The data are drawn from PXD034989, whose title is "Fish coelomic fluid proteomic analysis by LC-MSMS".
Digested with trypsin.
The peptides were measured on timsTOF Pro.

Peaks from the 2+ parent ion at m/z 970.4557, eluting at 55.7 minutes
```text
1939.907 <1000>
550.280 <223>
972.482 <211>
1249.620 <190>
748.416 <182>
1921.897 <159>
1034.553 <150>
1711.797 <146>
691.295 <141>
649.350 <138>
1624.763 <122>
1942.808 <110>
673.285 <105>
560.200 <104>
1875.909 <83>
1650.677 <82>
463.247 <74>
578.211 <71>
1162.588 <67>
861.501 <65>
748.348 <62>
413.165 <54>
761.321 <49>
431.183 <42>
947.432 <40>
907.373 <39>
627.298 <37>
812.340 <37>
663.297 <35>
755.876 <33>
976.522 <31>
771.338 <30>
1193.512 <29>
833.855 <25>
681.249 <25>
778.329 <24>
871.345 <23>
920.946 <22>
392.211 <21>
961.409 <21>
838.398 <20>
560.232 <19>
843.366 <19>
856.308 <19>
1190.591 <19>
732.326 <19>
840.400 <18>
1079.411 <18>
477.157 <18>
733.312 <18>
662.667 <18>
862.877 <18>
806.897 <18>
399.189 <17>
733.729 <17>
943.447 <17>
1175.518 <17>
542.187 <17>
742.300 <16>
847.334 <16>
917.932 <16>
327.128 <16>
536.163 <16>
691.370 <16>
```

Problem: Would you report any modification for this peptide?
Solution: Yes, the peptide bears oxidation on M5.

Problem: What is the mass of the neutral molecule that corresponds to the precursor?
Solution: The expression (m/z − 1.00728) × 2 evaluates to 1938.897 Da.

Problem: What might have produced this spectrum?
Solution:
- EVSDM[Oxidation]LSEGDIVVSASASK: secure

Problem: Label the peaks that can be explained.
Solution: 1939.91 parent, 550.28 y6, 1249.62 y13, 748.42 y8, 1711.80 y17, 691.30 b6, 649.35 y7, 1624.76 y16, 673.29 b6-H2O, 560.20 b5-H2O, 463.25 y5, 578.21 b5, 1162.59 y12, 861.50 y9, 413.17 b4-H2O, 907.37 b8, 627.30 b6-CH4SO, 663.30 a6, 976.52 y10, 778.33 b7, 392.21 y4, 843.37 b8-CH4SO, 1079.41 b10

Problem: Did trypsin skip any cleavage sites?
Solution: Zero.